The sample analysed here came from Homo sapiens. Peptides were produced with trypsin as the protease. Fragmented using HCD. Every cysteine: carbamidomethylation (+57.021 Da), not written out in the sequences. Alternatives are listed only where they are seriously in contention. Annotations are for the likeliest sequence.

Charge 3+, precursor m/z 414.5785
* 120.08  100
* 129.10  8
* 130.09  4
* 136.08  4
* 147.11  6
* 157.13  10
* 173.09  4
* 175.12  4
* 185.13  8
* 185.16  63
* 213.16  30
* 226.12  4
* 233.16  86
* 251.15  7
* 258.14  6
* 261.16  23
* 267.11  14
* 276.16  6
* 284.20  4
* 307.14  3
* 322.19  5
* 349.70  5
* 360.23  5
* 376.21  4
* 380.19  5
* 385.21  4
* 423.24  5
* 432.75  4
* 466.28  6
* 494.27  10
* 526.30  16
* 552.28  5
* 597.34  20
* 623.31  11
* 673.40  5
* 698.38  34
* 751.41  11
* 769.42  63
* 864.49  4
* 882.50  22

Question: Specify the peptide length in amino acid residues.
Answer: A total of 11 residues.

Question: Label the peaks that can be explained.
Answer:
147.11	y1 +K
276.16	y2 +E
526.30	y4 +LH
597.34	y5 +A
698.38	y6 +T
349.70	y6++
769.42	y7 +A
385.21	y7++
882.50	y8 +L
261.16	b2 +FI
360.23	b3 +V
129.10	y1-H2O
130.09	y1-NH3
258.14	y2-H2O
751.41	y7-H2O
376.21	y7-H2O++
864.49	y8-H2O
432.75	y8-H2O++
233.16	a2
157.13	internal LA-CO
173.09	internal AT
185.13	internal LA
185.16	internal IV-CO
213.16	internal IV
251.15	internal LH
267.11	internal HE
284.20	internal VLA
322.19	internal ALH
380.19	internal LHE
423.24	internal TALH
120.08	immonium F

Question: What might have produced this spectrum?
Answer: FIVLATALHEK
How sure: 0.99

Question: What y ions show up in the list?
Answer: y1, y2, y4, y5, y6, y7 and y8.